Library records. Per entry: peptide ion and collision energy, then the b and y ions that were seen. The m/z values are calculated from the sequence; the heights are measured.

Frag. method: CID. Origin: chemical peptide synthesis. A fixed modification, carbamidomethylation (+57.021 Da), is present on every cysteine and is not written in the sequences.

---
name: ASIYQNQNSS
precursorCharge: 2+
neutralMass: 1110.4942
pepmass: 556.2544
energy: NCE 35
mz_values: [159.076, 193.082, 272.160, 307.125, 435.183, 435.224, 549.226, 563.282, 677.285, 677.325, 805.384, 840.348, 919.427, 953.432, 1006.459]
intensity_values: [19, 74, 229, 205, 611, 611, 821, 297, 1000, 1000, 772, 971, 600, 97, 56]
label: ["b2", "y2", "b3", "y3", "y4", "b4", "y5", "b5", "y6", "b6", "b7", "y7", "b8", "y8", "b9"]

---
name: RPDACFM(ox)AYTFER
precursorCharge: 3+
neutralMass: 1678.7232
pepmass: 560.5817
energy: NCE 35
mz_values: [175.119, 185.098, 226.119, 254.161, 300.632, 304.162, 358.174, 369.188, 374.166, 393.693, 440.225, 447.683, 451.230, 467.210, 483.202, 540.745, 552.278, 564.734, 600.256, 615.258, 620.760, 688.792, 713.792, 715.341, 747.324, 753.313, 786.378, 894.360, 933.413, 965.397, 1080.482, 1128.460, 1229.508]
intensity_values: [79, 20, 30, 24, 19, 186, 76, 45, 94, 74, 116, 1000, 311, 125, 436, 330, 886, 42, 120, 526, 31, 227, 27, 327, 266, 220, 416, 44, 52, 64, 9, 15, 7]
label: ["y1", "b3++", "y3++", "b2", "b5++", "y2", "y5++", "b3", "b6++", "y6++", "b4", "b7++", "y3", "y7++", "b8++", "y8++", "y4", "b9++", "b5", "b10++", "y9++", "b11++", "y11++", "y5", "b6", "b12++", "y6", "b7", "y7", "b8", "y8", "b9", "b10"]

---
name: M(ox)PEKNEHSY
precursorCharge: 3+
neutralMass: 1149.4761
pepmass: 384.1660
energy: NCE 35
mz_values: [182.081, 245.095, 268.111, 269.113, 308.642, 325.132, 374.138, 389.180, 406.172, 441.692, 453.701, 485.208, 502.228, 502.233, 535.215, 616.276, 649.258, 745.319, 777.353]
intensity_values: [167, 38, 16, 222, 4, 61, 100, 13, 28, 180, 125, 432, 1000, 1000, 33, 4, 26, 3, 9]
label: ["y1", "b2", "y4++", "y2", "b5++", "y5++", "b3", "y6++", "y3", "b7++", "y7++", "b8++", "y8++", "b4", "y4", "b5", "y5", "b6", "y6"]

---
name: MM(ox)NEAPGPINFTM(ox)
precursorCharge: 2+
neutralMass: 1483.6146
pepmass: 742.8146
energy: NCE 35
mz_values: [267.101, 279.083, 393.126, 414.169, 522.169, 528.212, 593.206, 641.296, 690.259, 795.371, 844.333, 892.423, 957.417, 963.460, 1071.460, 1092.503, 1206.546, 1218.528, 1319.576, 1353.581]
intensity_values: [17, 19, 17, 19, 161, 79, 531, 9, 31, 24, 2, 1000, 124, 265, 23, 6, 7, 35, 40, 2]
label: ["y2", "b2", "b3", "y3", "b4", "y4", "b5", "y5", "b6", "y7", "b8", "y8", "b9", "y9", "b10", "y10", "y11", "b11", "b12", "y12"]

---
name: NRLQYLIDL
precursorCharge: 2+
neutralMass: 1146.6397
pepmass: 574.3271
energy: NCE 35
mz_values: [247.129, 271.151, 338.182, 360.213, 384.235, 394.724, 451.266, 473.297, 508.780, 512.294, 517.306, 636.360, 675.357, 764.419, 788.441, 877.503, 901.525, 1016.552, 1033.604]
intensity_values: [498, 38, 6, 151, 22, 120, 523, 91, 622, 269, 33, 156, 169, 16, 417, 41, 1000, 125, 2]
label: ["y2", "b2", "b5++", "y3", "b3", "b6++", "b7++", "y4", "b8++", "b4", "y8++", "y5", "b5", "y6", "b6", "y7", "b7", "b8", "y8"]

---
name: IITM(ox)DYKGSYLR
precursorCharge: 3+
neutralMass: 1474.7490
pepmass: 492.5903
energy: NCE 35
mz_values: [175.119, 226.137, 227.175, 288.203, 298.164, 328.223, 362.211, 441.225, 443.743, 451.266, 469.736, 475.258, 501.256, 513.252, 538.298, 574.774, 590.285, 594.784, 595.320, 625.298, 681.840, 723.415, 753.349, 881.444, 886.478, 938.465, 1001.505, 1025.497, 1188.561]
intensity_values: [2, 1, 55, 2, 2, 3, 6, 3, 137, 5, 1, 5, 5, 1, 3, 17, 24, 1, 24, 1000, 72, 1, 2, 1, 1, 1, 1, 1, 1]
label: ["y1", "y3++", "b2", "y2", "y5++", "b3", "y6++", "b7++", "y7++", "y3", "b8++", "b4", "y8++", "b9++", "y4", "y9++", "b5", "b10++", "y5", "y10++", "y11++", "y6", "b6", "b7", "y7", "b8", "y8", "b9", "b10"]

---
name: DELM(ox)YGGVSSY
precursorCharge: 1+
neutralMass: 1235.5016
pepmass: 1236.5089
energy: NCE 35
mz_values: [356.145, 358.161, 455.214, 505.196, 512.235, 569.257, 668.260, 725.281, 732.320, 782.303, 879.355, 881.371, 968.403, 992.439, 1055.435, 1121.482]
intensity_values: [2, 6, 1, 44, 6, 34, 87, 64, 205, 124, 109, 1000, 356, 136, 353, 5]
label: ["y3", "b3", "y4", "b4", "y5", "y6", "b5", "b6", "y7", "b7", "y8", "b8", "b9", "y9", "b10", "y10"]

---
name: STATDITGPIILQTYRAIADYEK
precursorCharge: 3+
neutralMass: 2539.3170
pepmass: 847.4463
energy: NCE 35
mz_values: [260.124, 276.155, 313.145, 361.172, 405.206, 439.219, 476.199, 483.256, 554.246, 589.283, 615.312, 625.283, 679.341, 690.330, 738.367, 747.352, 792.425, 809.404, 866.467, 897.493, 926.004, 957.489, 958.528, 965.505, 976.528, 994.047, 1033.070, 1051.560, 1070.573, 1090.583, 1128.568, 1141.107, 1176.626, 1183.657, 1197.613, 1227.150, 1229.616, 1311.715, 1357.675, 1412.763, 1575.826, 1583.843, 1696.927, 1793.980]
intensity_values: [8, 9, 1, 15, 13, 49, 50, 8, 38, 75, 31, 61, 44, 153, 240, 170, 105, 629, 39, 212, 838, 24, 54, 22, 1000, 51, 328, 61, 45, 318, 31, 333, 187, 15, 43, 13, 5, 8, 5, 11, 1, 1, 1, 3]
label: ["b3", "y2", "y5++", "b4", "y7++", "y3", "b5", "y8++", "y4", "b6", "y10++", "y5", "y11++", "b7", "y6", "b8", "y13++", "y7", "b16++", "y15++", "y16++", "b10", "b18++", "y8", "y17++", "b19++", "y18++", "b20++", "b11", "y19++", "y9", "y20++", "y21++", "b12", "b22++", "y22++", "y10", "b13", "y11", "b14", "b15", "y13", "y14", "y15"]

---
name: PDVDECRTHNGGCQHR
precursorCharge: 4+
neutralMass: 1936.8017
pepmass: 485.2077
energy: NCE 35
mz_values: [156.593, 175.119, 200.761, 213.087, 238.775, 300.637, 312.155, 312.178, 322.475, 329.148, 356.158, 357.659, 408.840, 414.680, 427.182, 427.847, 440.236, 446.855, 461.535, 487.206, 500.198, 504.549, 533.733, 542.884, 542.892, 555.735, 556.225, 575.915, 588.571, 600.267, 612.757, 614.257, 641.267, 657.289, 691.799, 714.310, 716.256, 749.794, 756.321, 813.823, 813.834, 828.353, 872.357, 973.404]
intensity_values: [1, 56, 2, 144, 4, 16, 99, 99, 12, 17, 1, 57, 140, 138, 254, 157, 107, 70, 644, 4, 52, 335, 65, 216, 216, 144, 134, 503, 57, 63, 40, 1000, 23, 42, 17, 87, 2, 18, 24, 78, 78, 17, 2, 2]
label: ["y2++", "y1", "y4+++", "b2", "y6+++", "y4++", "b3", "y2", "y8+++", "y5++", "y9+++", "y6++", "b10+++", "y7++", "b4", "b11+++", "y3", "b12+++", "y11+++", "b8++", "b13+++", "y12+++", "y9++", "b14+++", "y13+++", "b9++", "b5", "y14+++", "b15+++", "y4", "b10++", "y15+++", "b11++", "y5", "y11++", "y6", "b6", "b13++", "y12++", "b14++", "y13++", "y7", "b7", "b8"]

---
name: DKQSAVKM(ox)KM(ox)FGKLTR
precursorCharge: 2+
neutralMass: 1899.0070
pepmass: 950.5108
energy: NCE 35
mz_values: [372.188, 389.251, 459.220, 517.346, 574.367, 629.325, 721.405, 721.436, 756.389, 757.420, 764.921, 812.931, 828.950, 868.471, 892.997, 904.456, 996.566, 1032.551, 1143.601, 1179.586, 1271.696, 1370.765, 1383.676, 1441.802, 1511.771, 1528.834, 1725.903]
intensity_values: [35, 42, 29, 33, 145, 237, 207, 207, 24, 154, 103, 6, 492, 194, 1000, 158, 202, 120, 288, 56, 173, 41, 39, 25, 16, 24, 43]
label: ["b3", "y3", "b4", "y4", "y5", "b6", "y12++", "y6", "b13++", "b7", "y13++", "b14++", "y14++", "y7", "y15++", "b8", "y8", "b9", "y9", "b10", "y10", "y11", "b12", "y12", "b13", "y13", "b15"]

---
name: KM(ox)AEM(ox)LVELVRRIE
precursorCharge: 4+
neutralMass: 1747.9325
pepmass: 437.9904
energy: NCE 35
mz_values: [148.060, 174.091, 191.787, 209.126, 224.810, 238.612, 261.145, 262.505, 276.138, 287.177, 305.519, 312.130, 336.711, 338.542, 347.175, 368.672, 376.236, 393.253, 418.206, 425.248, 457.775, 468.262, 476.217, 482.728, 491.941, 507.309, 534.634, 539.270, 540.953, 563.851, 573.347, 623.253, 637.368, 672.415, 736.337, 737.408, 785.499, 801.447, 914.542, 964.448]
intensity_values: [75, 2, 3, 5, 15, 22, 27, 10, 26, 12, 9, 629, 32, 130, 33, 216, 102, 57, 230, 196, 688, 26, 114, 13, 32, 1000, 32, 22, 49, 912, 9, 239, 47, 4, 97, 36, 2, 1, 1, 1]
label: ["y1", "b3++", "y4+++", "y3++", "y5+++", "b4++", "y2", "y6+++", "b2", "y4++", "y7+++", "b5++", "y5++", "y8+++", "b3", "b6++", "y9+++", "y6++", "b7++", "y10+++", "y7++", "y11+++", "b4", "b8++", "y12+++", "y8++", "b13+++", "b9++", "y13+++", "y9++", "y4", "b5", "y10++", "y5", "b6", "y12++", "y6", "b13++", "y7", "b8"]

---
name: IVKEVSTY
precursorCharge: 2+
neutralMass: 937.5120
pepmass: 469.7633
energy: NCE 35
mz_values: [182.081, 213.160, 235.652, 283.129, 285.186, 341.255, 370.161, 379.226, 413.221, 469.229, 470.297, 569.366, 598.272, 656.398, 726.367, 757.445, 825.435]
intensity_values: [291, 265, 2, 193, 4, 48, 195, 82, 27, 1, 9, 270, 44, 156, 1000, 380, 102]
label: ["y1", "b2", "b4++", "y2", "b5++", "b3", "y3", "b7++", "y7++", "y4", "b4", "b5", "y5", "b6", "y6", "b7", "y7"]

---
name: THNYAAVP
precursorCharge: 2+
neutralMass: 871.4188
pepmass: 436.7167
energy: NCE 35
mz_values: [215.139, 239.114, 258.614, 286.176, 294.132, 329.651, 353.157, 357.213, 379.185, 386.193, 516.220, 520.277, 587.257, 634.320, 658.294, 757.363, 771.378]
intensity_values: [22, 2, 1, 1, 1, 3, 2, 4, 235, 1, 2, 1, 2, 1, 63, 1000, 1]
label: ["y2", "b2", "b4++", "y3", "b5++", "b6++", "b3", "y4", "b7++", "y7++", "b4", "y5", "b5", "y6", "b6", "b7", "y7"]